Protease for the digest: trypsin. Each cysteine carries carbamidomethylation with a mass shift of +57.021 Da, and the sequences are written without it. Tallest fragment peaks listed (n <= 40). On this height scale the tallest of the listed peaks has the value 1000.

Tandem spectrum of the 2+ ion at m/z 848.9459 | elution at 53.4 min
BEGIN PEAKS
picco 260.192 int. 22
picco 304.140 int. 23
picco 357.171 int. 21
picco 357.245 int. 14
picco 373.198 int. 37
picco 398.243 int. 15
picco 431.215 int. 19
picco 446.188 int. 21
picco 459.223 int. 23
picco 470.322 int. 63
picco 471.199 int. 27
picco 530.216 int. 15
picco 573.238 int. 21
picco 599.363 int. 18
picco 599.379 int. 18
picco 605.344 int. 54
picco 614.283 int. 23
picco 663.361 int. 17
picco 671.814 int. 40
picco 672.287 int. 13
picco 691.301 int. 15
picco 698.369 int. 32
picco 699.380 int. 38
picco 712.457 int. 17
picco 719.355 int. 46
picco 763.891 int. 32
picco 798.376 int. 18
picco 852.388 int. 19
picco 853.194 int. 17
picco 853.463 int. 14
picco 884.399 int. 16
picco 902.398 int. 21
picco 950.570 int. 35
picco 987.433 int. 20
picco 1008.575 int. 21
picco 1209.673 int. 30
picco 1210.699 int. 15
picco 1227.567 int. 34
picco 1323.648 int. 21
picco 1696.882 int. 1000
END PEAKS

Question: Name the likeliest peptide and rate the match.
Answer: GLMADTTGHTIELPIK
Conf.: 99%

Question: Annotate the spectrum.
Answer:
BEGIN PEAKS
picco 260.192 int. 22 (y2)
picco 304.140 int. 23 (?)
picco 357.171 int. 21 (?)
picco 357.245 int. 14 (y3)
picco 373.198 int. 37 (b4)
picco 398.243 int. 15 (?)
picco 431.215 int. 19 (?)
picco 446.188 int. 21 (?)
picco 459.223 int. 23 (?)
picco 470.322 int. 63 (?)
picco 471.199 int. 27 (?)
picco 530.216 int. 15 (?)
picco 573.238 int. 21 (?)
picco 599.363 int. 18 (?)
picco 599.379 int. 18 (y5)
picco 605.344 int. 54 (y11²⁺)
picco 614.283 int. 23 (b12²⁺)
picco 663.361 int. 17 (?)
picco 671.814 int. 40 (?)
picco 672.287 int. 13 (?)
picco 691.301 int. 15 (?)
picco 698.369 int. 32 (y13²⁺)
picco 699.380 int. 38 (?)
picco 712.457 int. 17 (y6)
picco 719.355 int. 46 (b14²⁺)
picco 763.891 int. 32 (y14²⁺)
picco 798.376 int. 18 (?)
picco 852.388 int. 19 (?)
picco 853.194 int. 17 (?)
picco 853.463 int. 14 (?)
picco 884.399 int. 16 (b9)
picco 902.398 int. 21 (?)
picco 950.570 int. 35 (y8)
picco 987.433 int. 20 (?)
picco 1008.575 int. 21 (?)
picco 1209.673 int. 30 (y11)
picco 1210.699 int. 15 (?)
picco 1227.567 int. 34 (b12)
picco 1323.648 int. 21 (?)
picco 1696.882 int. 1000 (precursor)
END PEAKS

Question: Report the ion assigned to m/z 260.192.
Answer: The ion at m/z 260.192 is y2, corresponding to the last 2 residues (IK), charge 1+.

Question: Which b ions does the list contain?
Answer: b4, b9, b12 and b14.

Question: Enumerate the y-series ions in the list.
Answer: y2, y3, y5, y6, y8, y11, y13 and y14.

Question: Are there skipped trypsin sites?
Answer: No, none.